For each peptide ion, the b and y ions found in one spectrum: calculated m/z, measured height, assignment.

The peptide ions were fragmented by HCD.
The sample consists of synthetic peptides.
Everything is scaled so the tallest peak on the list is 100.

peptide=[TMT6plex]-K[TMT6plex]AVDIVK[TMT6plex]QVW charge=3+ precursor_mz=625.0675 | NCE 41
205.097	7	y1
294.218	9	b1++
329.736	13	b2++
379.270	8	b3++
436.784	100	b4++
493.326	21	b5++
542.860	14	b6++
587.428	9	b1
658.465	6	b2
721.489	10	b7++
785.518	5	b8++
789.482	15	y4
872.561	38	b4
888.550	7	y5
985.645	17	b5
1001.635	5	y6
1084.713	11	b6
1116.661	6	y7
1286.767	5	y9

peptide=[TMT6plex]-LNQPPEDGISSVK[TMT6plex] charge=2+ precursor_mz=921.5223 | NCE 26
343.254	21	b1
376.276	26	y1
457.297	21	b2
475.344	7	y2
562.376	8	y3
585.356	100	b3
629.348	24	y10++
649.408	13	y4
682.409	7	b4
750.399	2	y12++
762.492	2	y5
819.514	67	y6
908.504	7	b6
934.541	9	y7
1023.531	52	b7
1063.583	2	y8
1080.552	3	b8
1160.636	15	y9
1193.636	6	b9
1257.689	79	y10
1280.668	4	b10
1385.747	5	y11
1466.769	9	b12
1499.790	11	y12

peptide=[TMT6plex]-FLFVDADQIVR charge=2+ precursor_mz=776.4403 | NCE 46
175.119	88	y1
274.187	15	y2
377.239	100	b1
387.271	7	y3
490.323	75	b2
515.330	91	y4
630.357	5	y5
637.391	80	b3
701.394	54	y6
736.460	20	b4
816.421	6	y7
851.486	61	b5
922.524	7	b6
1037.551	24	b7
1062.558	7	y9
1165.609	8	b8